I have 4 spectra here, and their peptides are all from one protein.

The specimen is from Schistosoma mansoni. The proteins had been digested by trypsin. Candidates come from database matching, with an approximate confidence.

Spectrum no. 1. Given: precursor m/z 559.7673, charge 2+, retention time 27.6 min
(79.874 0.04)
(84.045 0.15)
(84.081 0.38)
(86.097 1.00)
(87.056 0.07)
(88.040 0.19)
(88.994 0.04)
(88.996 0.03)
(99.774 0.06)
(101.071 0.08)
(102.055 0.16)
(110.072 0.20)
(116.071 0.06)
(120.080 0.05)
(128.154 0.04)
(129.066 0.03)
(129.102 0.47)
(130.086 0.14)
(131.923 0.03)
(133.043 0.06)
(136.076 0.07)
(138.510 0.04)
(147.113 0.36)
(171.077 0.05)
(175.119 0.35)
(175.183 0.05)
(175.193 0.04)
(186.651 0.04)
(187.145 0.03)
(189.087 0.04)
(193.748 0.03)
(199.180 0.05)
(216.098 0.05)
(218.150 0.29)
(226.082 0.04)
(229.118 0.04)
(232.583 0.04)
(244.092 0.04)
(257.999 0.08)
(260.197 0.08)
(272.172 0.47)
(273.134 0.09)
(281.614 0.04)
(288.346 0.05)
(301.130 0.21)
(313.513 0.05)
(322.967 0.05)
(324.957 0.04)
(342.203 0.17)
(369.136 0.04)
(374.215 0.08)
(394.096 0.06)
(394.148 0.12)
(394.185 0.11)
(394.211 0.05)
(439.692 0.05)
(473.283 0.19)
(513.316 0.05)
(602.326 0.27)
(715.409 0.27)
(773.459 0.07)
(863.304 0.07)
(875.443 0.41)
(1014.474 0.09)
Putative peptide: NEC(+57.02)LEVQAR [secure, 99%]
Identified fragments: 84.05 [imm(E-H2O)], 86.10 [imm(L/I)], 87.06 [a1], 101.07 [imm(Q)], 102.06 [imm(E)], 133.04 [imm(C(cam))], 175.12 [y1], 216.10 [a2], 226.08 [b2-H2O], 244.09 [b2], 342.20 [internal LEV], 374.22 [y3], 473.28 [y4], 602.33 [y5], 715.41 [y6], 875.44 [y7]

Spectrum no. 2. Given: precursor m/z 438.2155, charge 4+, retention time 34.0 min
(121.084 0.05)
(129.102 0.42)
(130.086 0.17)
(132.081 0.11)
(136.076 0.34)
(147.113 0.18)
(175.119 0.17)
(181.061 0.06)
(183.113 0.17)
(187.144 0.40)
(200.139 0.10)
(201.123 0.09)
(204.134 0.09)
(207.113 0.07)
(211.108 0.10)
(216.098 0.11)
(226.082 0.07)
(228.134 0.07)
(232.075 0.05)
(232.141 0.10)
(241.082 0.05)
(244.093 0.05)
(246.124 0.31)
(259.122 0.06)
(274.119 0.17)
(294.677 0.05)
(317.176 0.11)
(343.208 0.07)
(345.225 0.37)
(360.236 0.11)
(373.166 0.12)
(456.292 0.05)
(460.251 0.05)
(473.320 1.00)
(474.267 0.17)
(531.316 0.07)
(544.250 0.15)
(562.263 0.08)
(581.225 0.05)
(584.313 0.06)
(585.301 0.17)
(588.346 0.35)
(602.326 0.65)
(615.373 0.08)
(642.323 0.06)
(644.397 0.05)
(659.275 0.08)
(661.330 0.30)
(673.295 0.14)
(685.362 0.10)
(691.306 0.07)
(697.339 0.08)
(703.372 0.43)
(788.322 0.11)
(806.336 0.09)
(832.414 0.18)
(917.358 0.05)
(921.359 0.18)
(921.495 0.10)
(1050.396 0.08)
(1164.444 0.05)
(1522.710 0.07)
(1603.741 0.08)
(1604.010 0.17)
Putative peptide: LNEFREEEDDLRGK [secure, 99%]
Identified fragments: 129.10 [y1-H2O], 130.09 [y1-NH3], 147.11 [y1], 200.14 [a2], 204.13 [y2], 211.11 [b2-NH3], 228.13 [b2], 294.68 [y5^2], 343.21 [y3-NH3], 360.24 [y3], 456.29 [y4-NH3], 473.32 [y4], 562.26 [internal EFRE], 588.35 [y5], 685.36 [y6-H2O], 697.34 [y11^2], 703.37 [y6], 832.41 [y7], 1522.71 [y12], 1603.74 [b13]

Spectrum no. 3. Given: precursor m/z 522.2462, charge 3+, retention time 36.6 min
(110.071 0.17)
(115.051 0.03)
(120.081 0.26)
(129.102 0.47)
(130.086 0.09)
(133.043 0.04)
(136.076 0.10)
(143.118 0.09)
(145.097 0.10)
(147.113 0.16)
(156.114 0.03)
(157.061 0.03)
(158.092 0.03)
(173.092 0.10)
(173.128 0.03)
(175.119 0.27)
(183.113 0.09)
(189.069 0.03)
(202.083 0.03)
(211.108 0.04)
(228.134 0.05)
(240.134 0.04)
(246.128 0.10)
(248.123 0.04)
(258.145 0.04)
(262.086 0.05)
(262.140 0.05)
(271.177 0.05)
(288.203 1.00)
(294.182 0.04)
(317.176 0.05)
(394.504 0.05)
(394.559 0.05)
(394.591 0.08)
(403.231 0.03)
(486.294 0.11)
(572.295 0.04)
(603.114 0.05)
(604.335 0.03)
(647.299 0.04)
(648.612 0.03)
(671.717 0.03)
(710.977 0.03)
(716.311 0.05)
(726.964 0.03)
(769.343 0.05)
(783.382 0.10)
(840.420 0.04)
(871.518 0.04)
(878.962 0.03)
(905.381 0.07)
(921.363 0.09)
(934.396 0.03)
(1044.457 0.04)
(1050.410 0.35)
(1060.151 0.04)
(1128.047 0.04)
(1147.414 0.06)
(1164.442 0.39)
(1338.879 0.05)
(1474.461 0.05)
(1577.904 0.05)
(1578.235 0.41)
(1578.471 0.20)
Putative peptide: LNEFREEEDDLR [secure, 99%]
Identified fragments: 120.08 [imm(F)], 158.09 [y1-NH3], 175.12 [y1], 211.11 [b2-NH3], 228.13 [b2], 271.18 [y2-NH3], 288.20 [y2], 403.23 [y3], 647.30 [y5], 905.38 [y7], 1044.46 [y8-NH3]

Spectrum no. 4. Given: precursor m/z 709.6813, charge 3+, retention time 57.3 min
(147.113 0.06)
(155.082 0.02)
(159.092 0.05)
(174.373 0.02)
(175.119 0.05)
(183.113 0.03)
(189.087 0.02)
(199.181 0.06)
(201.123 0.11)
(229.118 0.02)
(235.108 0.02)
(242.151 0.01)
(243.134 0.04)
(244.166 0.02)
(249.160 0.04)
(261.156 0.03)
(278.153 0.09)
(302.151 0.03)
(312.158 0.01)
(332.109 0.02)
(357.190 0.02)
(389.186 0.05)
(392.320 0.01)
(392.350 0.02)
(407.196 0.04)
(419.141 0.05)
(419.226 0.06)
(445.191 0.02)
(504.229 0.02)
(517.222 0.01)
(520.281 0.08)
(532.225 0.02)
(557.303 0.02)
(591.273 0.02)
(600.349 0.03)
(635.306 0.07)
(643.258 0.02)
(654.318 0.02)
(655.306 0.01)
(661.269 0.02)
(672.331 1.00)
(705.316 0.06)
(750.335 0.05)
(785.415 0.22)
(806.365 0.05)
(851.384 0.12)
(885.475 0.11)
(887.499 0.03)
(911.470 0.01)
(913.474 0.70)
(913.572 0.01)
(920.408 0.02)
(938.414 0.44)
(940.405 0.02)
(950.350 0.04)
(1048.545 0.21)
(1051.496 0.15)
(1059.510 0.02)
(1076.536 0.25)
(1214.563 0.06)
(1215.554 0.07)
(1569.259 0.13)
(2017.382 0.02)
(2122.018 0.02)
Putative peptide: RAELSDIQYLSTDDLEMK [secure, 99%]
Identified fragments: 147.11 [y1], 183.11 [internal LS-H2O], 189.09 [internal ST], 201.12 [internal LS], 229.12 [internal DI], 242.15 [internal IQ], 243.13 [internal EL], 278.15 [y2], 332.11 [internal TDD], 357.19 [b3], 389.19 [y3-H2O], 407.20 [y3], 419.14 [internal STDD], 445.19 [internal ELSD], 520.28 [y4], 557.30 [b5], 635.31 [y5], 654.32 [b6-H2O], 655.31 [b6-NH3], 672.33 [b6], 750.34 [y6], 785.42 [b7], 851.38 [y7], 885.48 [a8], 913.47 [b8], 920.41 [y8-H2O], 938.41 [y8], 1048.55 [a9], 1051.50 [y9], 1059.51 [b9-NH3], 1076.54 [b9], 1214.56 [y10]
Likely co-fragmented peptide: IIPGFMC(+57.02)QGGDFTNGDGTGGK, charge 3, m/z 710.32; its peaks: 261.16 [y3], 419.23 [y5], 591.27 [y7], 705.32 [y8], 806.37 [y9]

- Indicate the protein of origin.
  Tropomyosin, putative (G4LV43).

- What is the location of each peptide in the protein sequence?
  LNEFREEEDDLR (8-19), LNEFREEEDDLRGK (8-21), NECLEVQAR (111-119), RAELSDIQYLSTDDLEMK (164-181).

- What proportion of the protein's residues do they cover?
  Sequence coverage: 41/241 residues, 17%.